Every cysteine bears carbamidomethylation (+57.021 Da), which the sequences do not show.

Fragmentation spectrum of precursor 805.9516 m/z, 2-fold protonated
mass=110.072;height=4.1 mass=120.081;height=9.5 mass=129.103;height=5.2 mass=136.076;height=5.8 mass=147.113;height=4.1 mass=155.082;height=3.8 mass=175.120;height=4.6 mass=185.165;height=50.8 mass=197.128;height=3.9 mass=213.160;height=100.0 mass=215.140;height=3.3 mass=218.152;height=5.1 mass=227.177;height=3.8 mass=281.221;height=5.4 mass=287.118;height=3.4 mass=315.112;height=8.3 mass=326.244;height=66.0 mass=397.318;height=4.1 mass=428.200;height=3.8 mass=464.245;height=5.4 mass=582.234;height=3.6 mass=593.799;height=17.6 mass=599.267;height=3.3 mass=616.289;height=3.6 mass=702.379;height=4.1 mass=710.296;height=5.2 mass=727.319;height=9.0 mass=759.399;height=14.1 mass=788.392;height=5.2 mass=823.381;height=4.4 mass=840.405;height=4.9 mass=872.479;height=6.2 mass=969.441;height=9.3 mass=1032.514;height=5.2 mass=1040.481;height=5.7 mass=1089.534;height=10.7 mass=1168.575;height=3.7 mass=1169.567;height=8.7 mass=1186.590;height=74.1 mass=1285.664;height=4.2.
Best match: VILVPGCLGNQLEAK
Probability correct: 0.99
Mods: only the fixed ones | Molecular formula: C71H123N19O21S | Calculated mass: 1609.8862 Da | Intensity explained: 80% | Source protein: Phosphatidylcholine-sterol acyltransferase (LCAT, P04180) | Protein positions: 49-63 | Neutral mass: 1609.889 Da
Ion assignments:
129.103: y1-18
147.113: y1
155.082: int PG
185.165: a2
197.128: int VP
213.160: b2
218.152: y2
227.177: int IL
315.112: int PGC
326.244: b3
428.200: int PGCL
593.799: y11(2+)
702.379: y6
759.399: y7
872.479: y8
1032.514: y9
1089.534: y10
1168.575: y11-18
1169.567: y11-17
1186.590: y11
1285.664: y12

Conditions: Species: Homo sapiens. Experimental condition: material: urine; method: Orbitrap Exploris 480, FAIMS 3 compensation voltages, 180 min gradient. The protease here was trypsin. Fragmentation was carried out by HCD.